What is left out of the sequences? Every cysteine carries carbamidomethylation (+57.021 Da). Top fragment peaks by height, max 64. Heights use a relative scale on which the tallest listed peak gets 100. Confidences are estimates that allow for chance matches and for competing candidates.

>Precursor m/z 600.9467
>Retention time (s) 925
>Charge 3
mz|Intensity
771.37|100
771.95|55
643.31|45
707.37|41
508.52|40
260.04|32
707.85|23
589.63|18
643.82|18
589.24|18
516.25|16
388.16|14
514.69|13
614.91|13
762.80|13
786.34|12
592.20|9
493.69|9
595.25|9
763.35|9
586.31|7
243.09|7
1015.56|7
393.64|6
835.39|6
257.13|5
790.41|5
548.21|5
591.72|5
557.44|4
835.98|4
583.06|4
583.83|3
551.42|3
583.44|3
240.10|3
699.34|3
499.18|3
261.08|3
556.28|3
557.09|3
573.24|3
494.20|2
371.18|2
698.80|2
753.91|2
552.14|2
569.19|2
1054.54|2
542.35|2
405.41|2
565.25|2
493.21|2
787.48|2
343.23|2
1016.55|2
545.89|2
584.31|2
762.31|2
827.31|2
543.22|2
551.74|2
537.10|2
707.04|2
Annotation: 243.09: b2-NH3; 260.04: b2; 371.18: b3-NH3; 388.16: b3; 393.64: b7²⁺; 508.52: y10²⁺; 514.69: y15³⁺; 516.25: b4; 548.21: y5; 556.28: b5-NH3; 573.24: b5; 586.31: y11²⁺; 595.25: parent-H2O³⁺; 614.91: y12²⁺; 643.31: y13²⁺; 707.37: y14²⁺; 771.37: y15²⁺; 786.34: b7; 787.48: b7 13C; 790.41: y8; 835.39: y16²⁺; 1015.56: y10; 1016.55: y10 13C
Candidates:
1) MQQQGGRPQGGQGNMAR	99%
Modifications: none; Theoretical neutral mass: 1799.8268 Da; Precursor mass error: -4.7 ppm; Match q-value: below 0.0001; Taxon: Prymnesium parvum; Measured neutral mass: 1799.818 Da

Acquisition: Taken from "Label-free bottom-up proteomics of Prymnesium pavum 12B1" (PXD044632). This one is from Prymnesium parvum. Sample conditions: strain: 12B1; material: lyophilized cell pellet; extract: tryptic peptides (urea/SDS lysate). Peptides were produced with trypsin as the protease. Fragmentation: CID; instrument: Orbitrap Fusion. Fragment masses are of low resolution, good to about 0.5 m/z.